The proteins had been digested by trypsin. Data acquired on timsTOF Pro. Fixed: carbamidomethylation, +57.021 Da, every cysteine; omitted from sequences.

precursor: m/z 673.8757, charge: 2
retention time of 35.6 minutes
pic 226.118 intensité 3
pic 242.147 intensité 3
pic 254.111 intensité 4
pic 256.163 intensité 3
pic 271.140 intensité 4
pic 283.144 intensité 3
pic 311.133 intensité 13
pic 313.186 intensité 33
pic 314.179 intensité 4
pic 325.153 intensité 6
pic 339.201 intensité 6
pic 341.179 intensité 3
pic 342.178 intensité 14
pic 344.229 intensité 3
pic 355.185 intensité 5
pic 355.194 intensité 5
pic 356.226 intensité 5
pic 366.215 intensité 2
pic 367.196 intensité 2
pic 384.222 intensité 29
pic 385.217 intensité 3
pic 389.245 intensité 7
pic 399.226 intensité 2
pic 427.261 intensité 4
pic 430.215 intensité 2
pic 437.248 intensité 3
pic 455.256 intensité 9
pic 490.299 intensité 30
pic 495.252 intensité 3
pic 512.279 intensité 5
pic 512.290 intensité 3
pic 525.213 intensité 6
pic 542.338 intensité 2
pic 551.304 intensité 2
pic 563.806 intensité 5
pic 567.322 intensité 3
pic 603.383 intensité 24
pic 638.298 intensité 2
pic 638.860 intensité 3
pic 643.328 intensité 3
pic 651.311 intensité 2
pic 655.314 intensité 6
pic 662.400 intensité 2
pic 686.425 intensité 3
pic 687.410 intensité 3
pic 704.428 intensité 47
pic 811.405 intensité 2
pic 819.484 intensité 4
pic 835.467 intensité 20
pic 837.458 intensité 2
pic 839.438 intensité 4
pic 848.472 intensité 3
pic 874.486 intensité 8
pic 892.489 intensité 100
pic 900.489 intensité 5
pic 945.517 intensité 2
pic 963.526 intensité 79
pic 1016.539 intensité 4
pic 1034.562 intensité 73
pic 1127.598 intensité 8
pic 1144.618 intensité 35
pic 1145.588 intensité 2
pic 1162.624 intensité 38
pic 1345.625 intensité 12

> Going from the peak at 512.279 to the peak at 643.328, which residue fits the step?
Delta = 131.049; match: methionine (M) (residue mass 131.040).

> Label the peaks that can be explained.
  389.245 y3
  490.299 y4
  603.383 y5
  704.428 y6
  835.467 y7
  892.489 y8
  963.526 y9
  1034.562 y10
  1162.624 y11
  313.186 b3
  384.222 b4
  455.256 b5
  512.279 b6
  643.328 b7
  686.425 y6-H2O
  687.410 y6-NH3
  874.486 y8-H2O
  945.517 y9-H2O
  1016.539 y10-H2O
  1144.618 y11-H2O
  1145.588 y11-NH3
  366.215 b4-H2O
  367.196 b4-NH3
  437.248 b5-H2O
  495.252 b6-NH3
  839.438 b9-H2O
  356.226 a4
  242.147 LQ internal
  271.140 QAA internal

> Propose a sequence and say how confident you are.
* ALQAAGMTITTIR [0.99]

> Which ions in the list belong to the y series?
y3, y4, y5, y6, y7, y8, y9, y10 and y11.